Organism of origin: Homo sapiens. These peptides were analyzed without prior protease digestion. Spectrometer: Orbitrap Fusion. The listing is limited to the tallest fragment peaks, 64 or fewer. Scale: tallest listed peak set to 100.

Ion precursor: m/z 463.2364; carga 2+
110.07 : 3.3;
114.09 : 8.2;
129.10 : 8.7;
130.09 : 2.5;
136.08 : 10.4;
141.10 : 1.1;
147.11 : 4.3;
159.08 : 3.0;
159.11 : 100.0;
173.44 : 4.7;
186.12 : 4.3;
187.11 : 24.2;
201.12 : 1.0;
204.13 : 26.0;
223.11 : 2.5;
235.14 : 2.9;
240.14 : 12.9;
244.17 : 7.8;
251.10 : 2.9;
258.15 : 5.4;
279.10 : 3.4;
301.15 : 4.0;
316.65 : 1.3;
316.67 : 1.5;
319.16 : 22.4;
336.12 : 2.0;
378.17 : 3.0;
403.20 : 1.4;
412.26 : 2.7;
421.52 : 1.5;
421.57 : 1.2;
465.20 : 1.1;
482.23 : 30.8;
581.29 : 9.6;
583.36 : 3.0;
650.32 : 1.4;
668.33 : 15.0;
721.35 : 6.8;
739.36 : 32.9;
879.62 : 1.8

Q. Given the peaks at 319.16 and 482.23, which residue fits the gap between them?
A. The spacing of 163.07 matches tyrosine (Y), whose residue mass is 163.06.

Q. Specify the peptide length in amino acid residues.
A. The peptide has 9 residues.

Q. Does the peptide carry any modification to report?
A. Negative.

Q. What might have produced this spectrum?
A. SVASVYDGK
Probability correct: 99%

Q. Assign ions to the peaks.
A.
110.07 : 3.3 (none);
114.09 : 8.2 (none);
129.10 : 8.7 (y1-H2O);
130.09 : 2.5 (y1-NH3);
136.08 : 10.4 (immonium Y);
141.10 : 1.1 (none);
147.11 : 4.3 (y1);
159.08 : 3.0 (internal AS);
159.11 : 100.0 (a2);
173.44 : 4.7 (none);
186.12 : 4.3 (y2-H2O);
187.11 : 24.2 (b2);
201.12 : 1.0 (none);
204.13 : 26.0 (y2);
223.11 : 2.5 (none);
235.14 : 2.9 (none);
240.14 : 12.9 (b3-H2O);
244.17 : 7.8 (none);
251.10 : 2.9 (internal YD-CO);
258.15 : 5.4 (b3);
279.10 : 3.4 (internal YD);
301.15 : 4.0 (y3-H2O);
316.65 : 1.3 (none);
316.67 : 1.5 (none);
319.16 : 22.4 (y3);
336.12 : 2.0 (internal YDG);
378.17 : 3.0 (internal VYD);
403.20 : 1.4 (none);
412.26 : 2.7 (none);
421.52 : 1.5 (none);
421.57 : 1.2 (none);
465.20 : 1.1 (y4-NH3);
482.23 : 30.8 (y4);
581.29 : 9.6 (y5);
583.36 : 3.0 (none);
650.32 : 1.4 (y6-H2O);
668.33 : 15.0 (y6);
721.35 : 6.8 (y7-H2O);
739.36 : 32.9 (y7);
879.62 : 1.8 (none)

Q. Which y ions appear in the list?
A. y1, y2, y3, y4, y5, y6 and y7.

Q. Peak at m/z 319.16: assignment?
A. The peak at m/z 319.16 belongs to y3, i.e. the last 3 residues (DGK), charge 1+.

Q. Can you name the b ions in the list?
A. b2 and b3.

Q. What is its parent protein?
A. Serum paraoxonase/arylesterase 2 (PON2, Q15165), residues 331 to 339.